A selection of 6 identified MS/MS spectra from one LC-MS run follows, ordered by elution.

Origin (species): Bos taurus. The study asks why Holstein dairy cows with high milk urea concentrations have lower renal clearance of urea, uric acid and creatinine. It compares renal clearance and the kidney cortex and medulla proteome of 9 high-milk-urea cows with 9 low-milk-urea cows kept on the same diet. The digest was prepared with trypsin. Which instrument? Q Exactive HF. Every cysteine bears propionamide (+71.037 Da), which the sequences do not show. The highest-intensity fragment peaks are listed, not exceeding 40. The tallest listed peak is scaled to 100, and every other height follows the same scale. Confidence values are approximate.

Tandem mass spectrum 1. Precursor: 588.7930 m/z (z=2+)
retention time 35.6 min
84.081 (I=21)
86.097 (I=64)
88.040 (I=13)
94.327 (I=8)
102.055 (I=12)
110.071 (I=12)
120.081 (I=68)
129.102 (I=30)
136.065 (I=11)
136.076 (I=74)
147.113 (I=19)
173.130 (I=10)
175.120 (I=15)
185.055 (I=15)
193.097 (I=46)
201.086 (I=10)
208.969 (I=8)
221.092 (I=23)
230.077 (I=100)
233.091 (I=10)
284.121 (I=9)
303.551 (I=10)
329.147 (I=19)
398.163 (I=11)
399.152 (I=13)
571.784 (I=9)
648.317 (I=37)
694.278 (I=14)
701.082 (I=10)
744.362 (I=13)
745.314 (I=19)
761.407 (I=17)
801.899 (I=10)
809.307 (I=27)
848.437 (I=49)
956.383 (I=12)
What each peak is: y1 +K = 147.113, y6 = 648.317, y7 +I = 761.407, y8 +S = 848.437, b2 +DN = 230.077, b3 +V = 329.147, y1-H2O = 129.102, b4-H2O = 398.163, b4-NH3 = 399.152, a1 = 88.040, imm K-NH3 = 84.081, imm L/I = 86.097, imm E = 102.055
Possible sequences: {"DNVSISVEEGK": 0.99}
Error: +3.8 ppm
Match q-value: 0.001
Organism: Bos taurus
Precursor neutral mass: 1175.571 Da
Residues whose order the peaks leave open: D1-N2, S6-G10

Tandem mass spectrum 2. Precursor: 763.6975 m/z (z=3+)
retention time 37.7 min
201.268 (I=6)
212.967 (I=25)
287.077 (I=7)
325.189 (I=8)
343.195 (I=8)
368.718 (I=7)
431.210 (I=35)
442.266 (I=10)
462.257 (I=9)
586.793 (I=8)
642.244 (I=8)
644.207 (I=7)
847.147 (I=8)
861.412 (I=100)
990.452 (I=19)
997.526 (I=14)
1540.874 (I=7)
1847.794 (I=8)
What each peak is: y4 = 462.257, y7 +PCQ = 861.412, y7 2+ = 431.210, y8 +E = 990.452, y15 = 1847.794, b3 +DKV = 343.195, b4 +V = 442.266, b9 = 997.526, b3-H2O = 325.189
Possible sequences: {"DKVVQLEANCQEPCQDTVK": 0.90}
Error: -3.1 ppm
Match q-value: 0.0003
Organism: Bos taurus
Precursor neutral mass: 2288.071 Da
Residues whose order the peaks leave open: D1-V3, Q5-N9, C10-Q11, P13-Q15, D16-K19

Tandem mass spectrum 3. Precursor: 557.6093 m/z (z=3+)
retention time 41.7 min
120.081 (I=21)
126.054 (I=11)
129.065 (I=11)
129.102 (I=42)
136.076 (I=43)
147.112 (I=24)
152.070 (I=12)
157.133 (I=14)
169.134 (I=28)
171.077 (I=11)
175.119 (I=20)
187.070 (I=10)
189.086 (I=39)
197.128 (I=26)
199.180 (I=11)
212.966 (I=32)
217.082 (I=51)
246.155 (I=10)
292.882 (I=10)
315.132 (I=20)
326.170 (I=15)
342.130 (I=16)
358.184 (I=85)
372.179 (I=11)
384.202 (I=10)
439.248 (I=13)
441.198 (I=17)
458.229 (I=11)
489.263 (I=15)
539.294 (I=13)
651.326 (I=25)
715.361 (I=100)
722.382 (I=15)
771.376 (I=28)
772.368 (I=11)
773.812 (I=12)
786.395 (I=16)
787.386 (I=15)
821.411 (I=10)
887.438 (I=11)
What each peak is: y1 +K = 147.112, y4 +DVQ = 489.263, y6 +PE = 715.361, y6 2+ = 358.184, y7 +A = 786.395, y8 +T = 887.438, b2 +SE = 217.082, y1-H2O = 129.102, a2 = 189.086, internal EPV = 326.170, internal PED = 342.130, internal PEDV = 441.198
Possible sequences: {"SEPVLEETAPEDVQK": 0.90}
Error: +0.8 ppm
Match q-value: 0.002
Organism: Bos taurus
Precursor neutral mass: 1669.806 Da
Residues whose order the peaks leave open: S1-E2, P3-E7, P10-E11, D12-Q14

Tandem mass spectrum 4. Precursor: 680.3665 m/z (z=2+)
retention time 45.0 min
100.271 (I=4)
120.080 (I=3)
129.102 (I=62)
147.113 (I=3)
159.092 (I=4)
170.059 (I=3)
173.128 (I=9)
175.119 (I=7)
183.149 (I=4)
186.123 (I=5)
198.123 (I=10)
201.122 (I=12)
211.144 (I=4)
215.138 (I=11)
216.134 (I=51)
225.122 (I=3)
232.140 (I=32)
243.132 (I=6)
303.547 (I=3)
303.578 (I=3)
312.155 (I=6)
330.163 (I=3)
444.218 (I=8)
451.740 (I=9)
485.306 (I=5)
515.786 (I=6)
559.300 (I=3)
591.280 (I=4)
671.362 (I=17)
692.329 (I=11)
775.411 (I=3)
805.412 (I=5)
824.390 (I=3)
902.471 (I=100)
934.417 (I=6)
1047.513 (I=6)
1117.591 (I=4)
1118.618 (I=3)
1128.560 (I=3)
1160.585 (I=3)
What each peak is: y1 +R = 175.119, y2 +G = 232.140, y4 +PD = 444.218, y5 +F = 591.280, y6 +T = 692.329, y7 +I = 805.412, y8 +P = 902.471, y8 2+ = 451.740, y9 2+ +K = 515.786, y10 +S = 1117.591, y10 2+ = 559.300, b2 +EL = 243.132, b3 +S = 330.163, b2-H2O = 225.122, b3-H2O = 312.155, a2 = 215.138, prec-H2O 2+ = 671.362, internal LS-CO = 173.128, internal PI-CO = 183.149, internal SK-H2O = 198.123, internal LS = 201.122, internal PI = 211.144, internal SK = 216.134, imm F = 120.080
Possible sequences: {"ELSKPITFPDGR": 0.99}
Error: -0.7 ppm
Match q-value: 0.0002
Organism: Bos taurus
Precursor neutral mass: 1358.718 Da
Residues whose order the peaks leave open: E1-L2, P9-D10

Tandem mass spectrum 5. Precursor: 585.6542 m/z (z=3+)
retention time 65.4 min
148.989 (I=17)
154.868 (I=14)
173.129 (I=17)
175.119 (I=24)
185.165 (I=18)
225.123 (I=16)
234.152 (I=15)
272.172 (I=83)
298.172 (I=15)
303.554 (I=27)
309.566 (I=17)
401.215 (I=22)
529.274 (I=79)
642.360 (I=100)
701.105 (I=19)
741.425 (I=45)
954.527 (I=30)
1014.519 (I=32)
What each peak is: y1 +R = 175.119, y2 +P = 272.172, y3 +E = 401.215, y4 +Q = 529.274, y5 +L = 642.360, y6 +V = 741.425, b10 = 1014.519, b2-NH3 = 225.123
Possible sequences: {"LQIGM[Oxidation]IEGGVVLQEPR": 0.90}
Error: +0.6 ppm
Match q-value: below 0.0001
Precursor neutral mass: 1753.941 Da
Residues whose order the peaks leave open: L1-V10

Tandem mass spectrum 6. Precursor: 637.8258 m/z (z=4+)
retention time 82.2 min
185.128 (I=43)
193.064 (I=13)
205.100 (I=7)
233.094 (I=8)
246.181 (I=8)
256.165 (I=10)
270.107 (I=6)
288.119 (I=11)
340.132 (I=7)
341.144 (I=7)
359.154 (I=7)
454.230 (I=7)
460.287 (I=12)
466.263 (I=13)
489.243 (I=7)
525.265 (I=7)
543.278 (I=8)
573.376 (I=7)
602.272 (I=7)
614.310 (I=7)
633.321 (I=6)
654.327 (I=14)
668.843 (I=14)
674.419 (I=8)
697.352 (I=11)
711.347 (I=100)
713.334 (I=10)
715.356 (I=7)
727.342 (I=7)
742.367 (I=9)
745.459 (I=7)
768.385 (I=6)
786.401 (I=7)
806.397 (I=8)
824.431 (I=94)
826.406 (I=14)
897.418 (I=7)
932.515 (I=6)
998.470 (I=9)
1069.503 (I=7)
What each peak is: y2 +VK = 246.181, y4 +GY = 466.263, y6 +GM = 654.327, y7 +G = 711.347, y8 +L = 824.431, b2 +LA = 185.128, b3 +A = 256.165, b6 +SEA = 543.278, b7 +A = 614.310, b8 +T = 715.356, b9 +A = 786.401, b13 2+ = 633.321, b14 2+ +A = 668.843, b15 2+ +M[Oxidation] = 742.367, b16 2+ +Q = 806.397, b5-H2O = 454.230, b6-H2O = 525.265, b8-H2O = 697.352, b9-H2O = 768.385, internal ASE-H2O = 270.107, internal ASE = 288.119, internal AASE = 359.154
Possible sequences: {"LAASEAATAITHQAM[Oxidation]QILGGMGYVK": 0.99}
Error: -3.3 ppm
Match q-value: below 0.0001
Organism: Bos taurus
Precursor neutral mass: 2547.274 Da
Residues whose order the peaks leave open: L1-A2, S4-A6, I10-Q13, G20-M21, G22-Y23, V24-K25